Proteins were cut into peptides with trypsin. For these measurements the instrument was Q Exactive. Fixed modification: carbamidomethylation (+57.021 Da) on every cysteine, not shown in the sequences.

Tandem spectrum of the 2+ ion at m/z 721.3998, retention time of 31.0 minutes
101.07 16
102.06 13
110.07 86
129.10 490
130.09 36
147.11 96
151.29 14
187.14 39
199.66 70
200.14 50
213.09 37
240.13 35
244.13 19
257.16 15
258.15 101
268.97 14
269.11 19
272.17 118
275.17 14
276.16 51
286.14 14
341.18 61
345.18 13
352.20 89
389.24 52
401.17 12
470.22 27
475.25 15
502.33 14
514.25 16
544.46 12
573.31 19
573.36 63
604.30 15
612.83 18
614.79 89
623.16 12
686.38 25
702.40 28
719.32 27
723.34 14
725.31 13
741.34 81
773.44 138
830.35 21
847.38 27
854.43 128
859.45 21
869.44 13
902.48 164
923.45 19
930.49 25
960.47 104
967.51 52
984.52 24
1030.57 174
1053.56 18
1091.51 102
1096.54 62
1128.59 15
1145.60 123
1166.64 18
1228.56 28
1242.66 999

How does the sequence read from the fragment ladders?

Precursor: m/z 721.3998; charge: 2+; neutral mass: 1440.785 Da.

The y series goes from the C-terminus, and its starting value is water plus a proton (19.018):
y1 147.11: +128.09 = K
y2 276.16: +129.05 = E
y3 389.24: +113.08 = L/I
y4 502.33: +113.09 = L/I
y5 573.36: +71.03 = A
y6 702.40: +129.04 = E
y7 773.44: +71.04 = A
y8 902.48: +129.04 = E
y9 1030.57: +128.09 = K
y10 1145.60: +115.03 = D
y11 1242.66: +97.06 = P
Gap between the last y ion and the whole peptide (MH+): 199.13 = perhaps A + K (order unknown)

b-ion ladder, read starting at the N-terminus, from a single proton (1.007):
b2 200.14: +199.13 = perhaps A + K (order unknown)
b(n) 869.44: +669.30 = a gap of unknown composition
b(n) 1053.56: +184.12 = perhaps A + L/I (order unknown)
b(n) 1166.64: +113.08 = L/I
(MH+ - H2O) less the final b ion: 257.14 = perhaps E + K, or R + T (order unknown)

Result: [199.13]PDKEAEALLEK, incomplete where a mass is shown. I and L are not distinguished.

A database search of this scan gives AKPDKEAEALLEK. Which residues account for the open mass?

199.13 = AK (calculated 199.132)
Whole peptide: calculated 1440.782 Da, measured 1440.785.

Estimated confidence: very high
Marked peaks: 147.11 y1, 276.16 y2, 389.24 y3, 502.33 y4, 573.36 y5, 702.40 y6, 773.44 y7, 902.48 y8, 1030.57 y9, 1145.60 y10, 573.31 y10++, 1242.66 y11, 200.14 b2, 869.44 b8, 1053.56 b10, 1166.64 b11, 129.10 y1-H2O, 130.09 y1-NH3, 258.15 y2-H2O, 612.83 y11-H2O++, 923.45 b9-NH3, 213.09 internal PD, 244.13 internal DK, 341.18 internal KPD, 401.17 internal EAEA, 470.22 internal PDKE, 102.06 Imm-E